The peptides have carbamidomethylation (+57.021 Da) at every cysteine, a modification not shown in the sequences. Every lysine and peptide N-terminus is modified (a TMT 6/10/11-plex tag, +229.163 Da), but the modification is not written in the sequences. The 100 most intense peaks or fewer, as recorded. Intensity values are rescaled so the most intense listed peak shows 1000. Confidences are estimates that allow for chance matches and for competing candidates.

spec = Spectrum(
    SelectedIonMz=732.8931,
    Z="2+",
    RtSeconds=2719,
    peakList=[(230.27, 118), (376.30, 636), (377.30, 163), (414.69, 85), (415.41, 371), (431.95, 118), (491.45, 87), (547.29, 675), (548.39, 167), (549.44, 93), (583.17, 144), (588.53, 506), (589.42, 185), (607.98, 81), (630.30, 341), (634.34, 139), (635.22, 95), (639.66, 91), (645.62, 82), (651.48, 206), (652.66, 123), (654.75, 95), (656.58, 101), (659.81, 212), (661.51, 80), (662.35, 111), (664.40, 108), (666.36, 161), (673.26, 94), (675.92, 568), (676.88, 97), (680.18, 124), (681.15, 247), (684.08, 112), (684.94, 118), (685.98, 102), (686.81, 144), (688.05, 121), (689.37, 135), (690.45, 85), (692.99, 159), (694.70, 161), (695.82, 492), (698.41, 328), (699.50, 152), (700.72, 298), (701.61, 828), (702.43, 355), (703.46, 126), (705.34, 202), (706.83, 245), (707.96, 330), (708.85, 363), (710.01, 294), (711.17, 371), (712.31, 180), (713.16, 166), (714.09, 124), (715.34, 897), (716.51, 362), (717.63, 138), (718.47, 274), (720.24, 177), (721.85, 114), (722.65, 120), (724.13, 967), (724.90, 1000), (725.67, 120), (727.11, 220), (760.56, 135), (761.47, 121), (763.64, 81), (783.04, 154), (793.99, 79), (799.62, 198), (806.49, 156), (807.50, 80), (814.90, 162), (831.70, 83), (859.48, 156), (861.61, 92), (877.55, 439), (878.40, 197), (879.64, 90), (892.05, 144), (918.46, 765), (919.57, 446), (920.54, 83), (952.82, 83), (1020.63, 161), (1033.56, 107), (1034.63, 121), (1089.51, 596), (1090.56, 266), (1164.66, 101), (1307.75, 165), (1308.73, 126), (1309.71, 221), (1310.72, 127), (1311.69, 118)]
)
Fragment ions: 376.30: y1 | 377.30: y1 iso1 | 491.45: y2 | 547.29: b3 | 548.39: b3 iso1 | 588.53: y3 | 589.42: y3 iso1 | 634.34: b4 | 705.34: b5 | 724.13: precursor-H2O++ | 760.56: y5 | 806.49: b6 | 807.50: b6 iso1 | 859.48: b7-H2O | 877.55: b7 | 878.40: b7 iso1 | 918.46: y7 | 919.57: y7 iso1 | 1033.56: y8 | 1089.51: b9 | 1090.56: b9 iso1 | 1164.66: y9
Proposed sequence: AMDSATAPDK
Chance of being right: 0.99
Modified residues: only the fixed ones | Calculated mass: 1463.7696 Da | Mass error: +1.4 ppm | Intensity explained: 32% | Bonds covered: 9 of 9 | Species: Homo sapiens | Neutral mass: 1463.772 Da

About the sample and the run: In terms of species, the sample is from Homo sapiens. Recorded for this sample: material: GFP-trap pulldown from cultured cells; treatment: GFP-trap pull-down; method: TMT 10plex, high-pH fractionated, SPS-MS3, Proteome Discoverer result file. The peptides result from digestion with trypsin. Method used for fragmentation: CID. The fragment scans are low resolution (about ±0.5 m/z).